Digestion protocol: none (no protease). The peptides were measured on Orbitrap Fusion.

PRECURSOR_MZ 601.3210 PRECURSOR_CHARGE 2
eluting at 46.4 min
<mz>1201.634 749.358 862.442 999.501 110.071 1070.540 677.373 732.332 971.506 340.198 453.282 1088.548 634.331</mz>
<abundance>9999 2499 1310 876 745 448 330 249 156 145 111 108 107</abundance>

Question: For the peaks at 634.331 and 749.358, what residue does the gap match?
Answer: The gap amounts to 115.027; the matching residue is aspartate (D) at residue mass 115.027.

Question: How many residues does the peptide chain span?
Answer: The peptide is 10 residues long.

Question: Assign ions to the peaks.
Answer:
* 110.071 = H immonium
* 340.198 = y(3)
* 453.282 = y(4)
* 634.331 = b(5)
* 732.332 = b(6)-NH3
* 749.358 = b(6)
* 862.442 = b(7)
* 971.506 = a(8)
* 999.501 = b(8)
* 1070.540 = b(9)
* 1201.634 = parent

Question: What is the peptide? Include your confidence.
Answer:
  RLYSNDIHAI (high)

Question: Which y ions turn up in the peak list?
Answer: y3 and y4.

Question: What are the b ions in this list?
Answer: b5, b6, b7, b8 and b9.